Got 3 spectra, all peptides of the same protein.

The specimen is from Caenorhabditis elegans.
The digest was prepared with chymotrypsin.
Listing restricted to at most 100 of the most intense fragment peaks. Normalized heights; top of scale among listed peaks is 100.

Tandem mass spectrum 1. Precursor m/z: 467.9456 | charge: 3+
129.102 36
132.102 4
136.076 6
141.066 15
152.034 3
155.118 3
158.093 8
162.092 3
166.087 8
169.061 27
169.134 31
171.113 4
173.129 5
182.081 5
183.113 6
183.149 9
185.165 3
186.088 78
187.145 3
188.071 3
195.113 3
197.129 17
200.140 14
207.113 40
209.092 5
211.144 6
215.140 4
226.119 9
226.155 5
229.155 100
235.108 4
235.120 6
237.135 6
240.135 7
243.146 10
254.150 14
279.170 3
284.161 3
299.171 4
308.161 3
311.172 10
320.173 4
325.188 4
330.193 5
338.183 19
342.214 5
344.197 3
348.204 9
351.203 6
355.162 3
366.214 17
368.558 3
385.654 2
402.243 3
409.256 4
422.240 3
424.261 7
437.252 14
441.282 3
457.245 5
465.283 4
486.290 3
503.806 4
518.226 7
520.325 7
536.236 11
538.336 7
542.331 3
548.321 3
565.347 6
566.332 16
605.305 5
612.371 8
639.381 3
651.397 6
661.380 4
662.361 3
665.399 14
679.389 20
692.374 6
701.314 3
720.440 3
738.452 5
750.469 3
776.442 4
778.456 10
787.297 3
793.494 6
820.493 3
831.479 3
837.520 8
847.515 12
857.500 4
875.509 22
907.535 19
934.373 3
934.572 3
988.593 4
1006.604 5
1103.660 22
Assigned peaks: {"132.10": "y1+ +L", "229.16": "y2+ +P", "366.21": "y3+ +H", "465.28": "y4+ +V", "566.33": "y5+ +T", "665.40": "y6+ +V", "793.49": "y7+ +K", "907.54": "y8+ +N", "1006.60": "y9+ +V", "503.81": "y9++", "1103.66": "y10+ +P", "368.56": "y10+++", "186.09": "b2+ +AN", "299.17": "b3+ +L", "211.14": "y2-H2O+", "348.20": "y3-H2O+", "548.32": "y5-H2O+", "988.59": "y9-H2O+", "169.06": "b2-NH3+", "158.09": "a2+", "311.17": "PVN internal", "320.17": "TVH-H2O internal", "325.19": "NLP internal", "338.18": "TVH internal", "342.21": "VNK internal", "437.25": "VTVH internal", "441.28": "VNKV internal", "538.34": "PVNKV internal", "639.38": "PVNKVT internal"}
Proposed peptide: ANLPVNKVTVHPL
P(correct): 99%
Could also be: nothing close

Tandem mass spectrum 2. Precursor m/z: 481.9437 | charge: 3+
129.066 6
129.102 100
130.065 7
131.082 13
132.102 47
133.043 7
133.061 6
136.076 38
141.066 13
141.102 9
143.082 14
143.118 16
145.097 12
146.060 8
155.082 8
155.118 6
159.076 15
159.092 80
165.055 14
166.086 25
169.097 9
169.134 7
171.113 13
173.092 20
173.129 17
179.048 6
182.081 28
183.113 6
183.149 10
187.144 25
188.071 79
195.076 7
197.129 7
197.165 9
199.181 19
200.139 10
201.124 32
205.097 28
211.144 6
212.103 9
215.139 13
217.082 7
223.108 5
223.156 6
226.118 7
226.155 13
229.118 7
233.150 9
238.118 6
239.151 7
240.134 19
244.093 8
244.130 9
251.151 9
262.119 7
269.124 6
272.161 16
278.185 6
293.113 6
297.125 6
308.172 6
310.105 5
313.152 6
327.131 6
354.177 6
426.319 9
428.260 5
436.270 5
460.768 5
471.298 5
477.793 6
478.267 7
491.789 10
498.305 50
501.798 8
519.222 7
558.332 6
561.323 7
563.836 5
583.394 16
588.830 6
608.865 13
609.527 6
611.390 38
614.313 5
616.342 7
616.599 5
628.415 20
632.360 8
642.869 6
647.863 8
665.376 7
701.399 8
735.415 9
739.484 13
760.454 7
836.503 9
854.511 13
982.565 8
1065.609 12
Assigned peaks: {"132.10": "y1+ +L", "233.15": "y2+ +T", "498.31": "b4+", "611.39": "b5+ +I", "739.48": "b6+ +K", "854.51": "b7+ +D", "982.57": "b8+ +Q", "491.79": "b8++", "215.14": "y2-H2O+", "272.16": "y3-H2O+", "836.50": "b7-H2O+", "1065.61": "b9-H2O+", "647.86": "b12-H2O++", "199.18": "a2+", "583.39": "a5+"}
Proposed peptide: LLRDIKDQTAGTL
P(correct): 99%
Could also be: nothing close

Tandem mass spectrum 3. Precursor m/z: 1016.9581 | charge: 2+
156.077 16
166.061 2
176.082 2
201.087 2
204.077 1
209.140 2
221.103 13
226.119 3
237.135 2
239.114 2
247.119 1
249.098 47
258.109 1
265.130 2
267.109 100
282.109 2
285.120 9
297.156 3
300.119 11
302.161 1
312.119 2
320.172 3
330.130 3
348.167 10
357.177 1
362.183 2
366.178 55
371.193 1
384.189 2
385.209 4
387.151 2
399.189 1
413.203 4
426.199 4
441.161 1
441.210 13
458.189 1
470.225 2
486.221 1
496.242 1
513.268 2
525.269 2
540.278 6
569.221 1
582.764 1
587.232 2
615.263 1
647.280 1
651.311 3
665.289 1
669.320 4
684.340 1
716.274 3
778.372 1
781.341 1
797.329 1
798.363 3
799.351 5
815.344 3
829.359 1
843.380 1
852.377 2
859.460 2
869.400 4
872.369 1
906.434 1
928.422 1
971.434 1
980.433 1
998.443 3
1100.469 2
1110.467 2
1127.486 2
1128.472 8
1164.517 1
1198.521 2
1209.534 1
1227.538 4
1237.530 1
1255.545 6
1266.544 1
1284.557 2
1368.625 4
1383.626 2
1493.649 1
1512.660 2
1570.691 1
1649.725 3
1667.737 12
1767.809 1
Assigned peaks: {"156.08": "y1+ +H", "285.12": "y2+ +E", "384.19": "y3+ +V", "441.21": "y4+ +G", "540.28": "y5+ +V", "669.32": "y6+ +E", "798.36": "y7+ +E", "869.40": "y8+ +A", "998.44": "y9+ +E", "1127.49": "y10+ +E", "1198.52": "y11+ +A", "1255.55": "y12+ +G", "1368.63": "y13+ +I", "1570.69": "y15+ +SD", "1667.74": "y16+ +P", "267.11": "b2+ +EH", "366.18": "b3+ +V", "665.29": "b6+ +PSD", "778.37": "b7+ +I", "906.43": "b9+ +GA", "1164.52": "b11+ +EE", "582.76": "b11++", "1493.65": "b14+ +AEE", "1649.73": "b16+ +VG", "651.31": "y6-H2O+", "980.43": "y9-H2O+", "1237.53": "y12-H2O+", "249.10": "b2-H2O+", "348.17": "b3-H2O+", "647.28": "b6-H2O+", "239.11": "a2+", "201.09": "AE internal", "209.14": "HV-CO internal", "237.14": "HV internal", "258.11": "GAE internal", "282.11": "PSD-H2O internal", "300.12": "PSD internal", "312.12": "AEE-H2O internal", "330.13": "AEE internal", "357.18": "DIGA internal", "371.19": "IGAE internal", "385.21": "EVGV internal", "387.15": "GAEE internal", "399.19": "VPSD internal", "413.20": "PSDI internal", "470.23": "PSDIG internal"}
Proposed peptide: EHVPSDIGAEEAEEVGVEH
P(correct): 99%
Could also be: nothing close

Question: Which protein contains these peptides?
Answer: 26S proteasome non-ATPase regulatory subunit 7 (rpn-8, O61792).

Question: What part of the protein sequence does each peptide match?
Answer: ANLPVNKVTVHPL (34-46), EHVPSDIGAEEAEEVGVEH (189-207), LLRDIKDQTAGTL (208-220).

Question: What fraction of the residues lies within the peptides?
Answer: The covered part amounts to 45 of 362 residues (12%).